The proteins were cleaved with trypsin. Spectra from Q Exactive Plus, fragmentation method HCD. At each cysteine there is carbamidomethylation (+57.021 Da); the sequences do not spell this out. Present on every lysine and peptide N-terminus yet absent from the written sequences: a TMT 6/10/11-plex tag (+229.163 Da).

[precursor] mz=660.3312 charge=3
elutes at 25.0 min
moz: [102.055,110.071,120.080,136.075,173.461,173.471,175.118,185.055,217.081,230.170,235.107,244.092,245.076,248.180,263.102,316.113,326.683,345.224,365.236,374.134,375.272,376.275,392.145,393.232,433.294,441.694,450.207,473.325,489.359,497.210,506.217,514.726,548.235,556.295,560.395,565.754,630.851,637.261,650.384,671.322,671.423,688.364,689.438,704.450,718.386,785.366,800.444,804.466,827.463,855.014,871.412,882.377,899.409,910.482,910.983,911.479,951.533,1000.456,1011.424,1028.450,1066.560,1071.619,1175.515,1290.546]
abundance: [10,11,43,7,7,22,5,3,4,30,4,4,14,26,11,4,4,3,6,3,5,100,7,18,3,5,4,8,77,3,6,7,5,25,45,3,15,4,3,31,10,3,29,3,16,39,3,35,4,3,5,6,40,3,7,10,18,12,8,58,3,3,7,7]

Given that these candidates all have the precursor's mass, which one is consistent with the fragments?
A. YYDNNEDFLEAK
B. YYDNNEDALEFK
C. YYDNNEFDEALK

C, namely YYDNNEFDEALK.

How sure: 99%
Peak annotations:
* 376.275 = y1
* 489.359 = y2
* 1028.450 = b6
* 560.395 = y3
* 120.080 = immonium F
* 899.409 = b5
* 785.366 = b4
* 804.466 = y5
* 671.322 = b3
* 230.170 = cleaved tag
* 689.438 = y4
* 556.295 = b2
* 951.533 = y6
* 393.232 = b1
* 245.076 = int DE
* 1000.456 = a6
* 263.102 = int FD
* 102.055 = immonium E
* 671.423 = y4-H2O
* 1011.424 = b6-NH3
* 392.145 = int EFD
* 1290.546 = b8
* 136.075 = immonium Y
* 1175.515 = b7
* 882.377 = b5-NH3
* 365.236 = a1
* 871.412 = a5
* 316.113 = int DEA
* 244.092 = int NE
* 217.081 = int DE-CO
* 235.107 = int FD-CO
* 345.224 = y4^2
* 374.134 = int EFD-H2O